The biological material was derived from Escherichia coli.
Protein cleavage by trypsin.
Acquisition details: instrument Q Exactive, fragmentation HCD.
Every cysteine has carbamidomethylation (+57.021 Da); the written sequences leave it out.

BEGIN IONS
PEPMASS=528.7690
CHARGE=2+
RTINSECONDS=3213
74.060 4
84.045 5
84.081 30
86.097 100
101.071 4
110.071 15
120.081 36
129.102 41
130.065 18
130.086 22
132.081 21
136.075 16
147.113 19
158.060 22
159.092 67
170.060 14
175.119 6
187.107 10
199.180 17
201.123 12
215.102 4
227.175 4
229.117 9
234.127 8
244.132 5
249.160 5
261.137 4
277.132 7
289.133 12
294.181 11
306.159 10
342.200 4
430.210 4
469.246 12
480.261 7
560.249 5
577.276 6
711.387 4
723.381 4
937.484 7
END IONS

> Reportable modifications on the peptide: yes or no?
Negative.

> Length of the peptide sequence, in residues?
It contains 7 residues.

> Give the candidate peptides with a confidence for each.
WFDKWFK 99%

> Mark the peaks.
immonium W: 159.092
y1-H2O: 129.102
immonium F: 120.081
immonium K-NH3: 84.081
y1-NH3: 130.086
y1: 147.113
y2: 294.181
a2: 306.159
y3: 480.261
b4: 577.276
b4-NH3: 560.249
y5: 723.381
DKW internal: 430.210

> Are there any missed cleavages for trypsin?
1, C-terminal to K4.

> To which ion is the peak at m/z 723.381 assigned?
mz=723.381; ion=y5; description=the last 5 residues (DKWFK), charge 1+